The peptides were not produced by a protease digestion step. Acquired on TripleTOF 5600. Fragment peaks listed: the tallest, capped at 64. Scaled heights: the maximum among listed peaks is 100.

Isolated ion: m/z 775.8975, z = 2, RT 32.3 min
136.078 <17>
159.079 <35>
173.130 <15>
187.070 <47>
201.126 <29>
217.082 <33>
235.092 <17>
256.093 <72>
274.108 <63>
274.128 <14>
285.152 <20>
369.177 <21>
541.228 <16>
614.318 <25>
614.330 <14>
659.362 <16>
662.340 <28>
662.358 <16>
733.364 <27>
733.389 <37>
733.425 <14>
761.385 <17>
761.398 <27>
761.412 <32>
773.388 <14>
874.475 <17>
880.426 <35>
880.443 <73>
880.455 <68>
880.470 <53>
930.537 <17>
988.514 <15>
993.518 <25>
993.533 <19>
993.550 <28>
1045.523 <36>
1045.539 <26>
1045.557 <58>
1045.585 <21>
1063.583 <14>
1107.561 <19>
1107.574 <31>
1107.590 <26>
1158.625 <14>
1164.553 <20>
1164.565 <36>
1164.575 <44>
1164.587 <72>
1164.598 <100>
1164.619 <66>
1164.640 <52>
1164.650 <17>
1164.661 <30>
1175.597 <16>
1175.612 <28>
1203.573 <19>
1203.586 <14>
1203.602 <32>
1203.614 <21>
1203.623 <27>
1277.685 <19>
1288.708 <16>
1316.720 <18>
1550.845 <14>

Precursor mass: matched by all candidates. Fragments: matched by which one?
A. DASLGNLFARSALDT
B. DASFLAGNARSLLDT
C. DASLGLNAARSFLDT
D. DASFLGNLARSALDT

A: DASLGNLFARSALDT.

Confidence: 99%
Ion assignments:
  159.079 a2
  187.070 b2
  217.082 y2-18
  235.092 y2
  256.093 b3-18
  274.108 b3
  285.152 internal-LGN
  369.177 b4-18
  541.228 b6-17
  662.340 y6
  733.389 y7
  880.455 y8
  993.533 y9
  1045.539 b10
  1107.574 y10
  1164.598 y11
  1175.612 a12
  1203.614 b12
  1277.685 y12
  1288.708 a13
  1316.720 b13